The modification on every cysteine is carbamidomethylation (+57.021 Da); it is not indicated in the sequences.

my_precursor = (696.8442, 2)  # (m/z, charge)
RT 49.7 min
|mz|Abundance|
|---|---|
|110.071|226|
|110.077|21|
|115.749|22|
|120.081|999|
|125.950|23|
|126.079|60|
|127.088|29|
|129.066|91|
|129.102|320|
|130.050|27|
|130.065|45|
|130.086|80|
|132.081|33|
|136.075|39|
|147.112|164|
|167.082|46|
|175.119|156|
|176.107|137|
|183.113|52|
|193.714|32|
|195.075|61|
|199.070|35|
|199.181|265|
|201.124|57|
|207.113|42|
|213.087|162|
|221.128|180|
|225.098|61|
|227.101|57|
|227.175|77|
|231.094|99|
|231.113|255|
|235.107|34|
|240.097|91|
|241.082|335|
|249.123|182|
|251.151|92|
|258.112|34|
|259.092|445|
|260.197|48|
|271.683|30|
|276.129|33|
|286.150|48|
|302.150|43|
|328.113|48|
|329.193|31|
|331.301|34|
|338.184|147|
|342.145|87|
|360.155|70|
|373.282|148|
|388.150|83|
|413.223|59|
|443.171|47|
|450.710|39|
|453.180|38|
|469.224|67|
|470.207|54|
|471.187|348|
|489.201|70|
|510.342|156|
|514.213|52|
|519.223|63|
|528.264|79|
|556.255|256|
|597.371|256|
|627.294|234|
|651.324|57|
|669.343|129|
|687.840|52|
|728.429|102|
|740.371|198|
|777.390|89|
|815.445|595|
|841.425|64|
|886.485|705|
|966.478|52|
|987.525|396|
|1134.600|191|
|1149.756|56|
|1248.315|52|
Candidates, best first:
* EQ(deam)FTASMSHLLK (very strong)
Mods: deamidation on Q2
Theoretical neutral mass: 1391.6755 Da
Backbone bonds with an ion: 9 of 11
From protein: MTOR-associated protein MEAK7 (MEAK7, Q6P9B6)
Protein positions: 89-100
Organism: Homo sapiens
Interpreted peaks:
120.081  immonium F
886.485  y8
815.445  y7
259.092  b2
987.525  y9
241.082  b2-H2O
129.102  y1-H2O
199.181  internal LL-CO
597.371  y5
231.113  internal FT-H2O
110.071  immonium H
1134.600  y10
249.123  internal FT
221.128  internal FT-CO
147.112  y1
510.342  y4
373.282  y3
338.184  internal SHL
231.094  a2
251.151  internal HL
388.150  b3-H2O
130.086  y1-NH3
227.175  internal LL
489.201  b4-H2O
469.224  internal MSHL
225.098  internal SH
687.840  prec-H2O^2+
260.197  y2
443.171  internal SMSH

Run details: The origin of the sample is Homo sapiens. Fragmentation = HCD.